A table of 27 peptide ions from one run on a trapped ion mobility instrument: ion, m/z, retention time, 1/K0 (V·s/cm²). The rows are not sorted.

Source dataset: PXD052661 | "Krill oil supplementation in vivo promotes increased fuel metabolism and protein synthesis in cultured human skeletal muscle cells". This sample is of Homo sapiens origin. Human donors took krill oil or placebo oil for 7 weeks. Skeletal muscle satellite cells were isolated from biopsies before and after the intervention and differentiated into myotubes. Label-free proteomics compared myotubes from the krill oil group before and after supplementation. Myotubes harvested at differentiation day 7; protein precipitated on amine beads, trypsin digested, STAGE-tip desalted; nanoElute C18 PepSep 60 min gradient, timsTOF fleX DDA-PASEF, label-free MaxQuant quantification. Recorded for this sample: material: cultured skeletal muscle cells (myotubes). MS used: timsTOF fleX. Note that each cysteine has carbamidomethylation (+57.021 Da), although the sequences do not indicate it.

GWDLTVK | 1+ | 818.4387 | 23.9 min | 1.202
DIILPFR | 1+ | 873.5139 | 38.7 min | 1.232
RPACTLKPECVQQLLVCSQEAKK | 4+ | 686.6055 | 24.9 min | 0.865
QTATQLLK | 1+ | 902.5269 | 13.9 min | 1.261
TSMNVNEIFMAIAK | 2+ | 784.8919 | 50.2 min | 0.941
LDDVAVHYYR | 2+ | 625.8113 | 17.2 min | 0.878
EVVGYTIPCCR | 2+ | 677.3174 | 22.7 min | 0.868
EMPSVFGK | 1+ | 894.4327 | 22.9 min | 1.239
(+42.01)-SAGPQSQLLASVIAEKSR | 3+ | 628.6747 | 21.2 min | 0.868
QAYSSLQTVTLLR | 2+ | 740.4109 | 32.6 min | 0.937
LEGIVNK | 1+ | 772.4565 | 11.7 min | 1.144
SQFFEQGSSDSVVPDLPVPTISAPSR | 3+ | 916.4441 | 49.7 min | 0.942
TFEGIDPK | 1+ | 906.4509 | 16.6 min | 1.258
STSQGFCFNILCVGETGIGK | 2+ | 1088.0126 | 48.7 min | 1.082
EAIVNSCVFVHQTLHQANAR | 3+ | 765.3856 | 23.7 min | 0.907
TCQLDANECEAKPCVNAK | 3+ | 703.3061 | 13.0 min | 0.876
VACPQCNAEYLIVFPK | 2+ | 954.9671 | 39.2 min | 1.096
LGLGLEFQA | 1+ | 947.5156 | 45.0 min | 1.252
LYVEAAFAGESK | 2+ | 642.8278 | 26.3 min | 0.871
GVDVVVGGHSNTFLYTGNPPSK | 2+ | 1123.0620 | 28.6 min | 1.171
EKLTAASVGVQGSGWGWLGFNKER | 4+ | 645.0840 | 36.1 min | 0.858
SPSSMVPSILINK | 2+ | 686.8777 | 34.4 min | 0.881
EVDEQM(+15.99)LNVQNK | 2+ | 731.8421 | 14.2 min | 0.896
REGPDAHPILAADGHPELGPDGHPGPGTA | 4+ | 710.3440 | 21.1 min | 0.867
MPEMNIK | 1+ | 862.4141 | 17.4 min | 1.236
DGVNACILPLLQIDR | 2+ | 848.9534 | 53.1 min | 0.981
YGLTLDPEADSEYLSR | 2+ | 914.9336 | 36.9 min | 1.015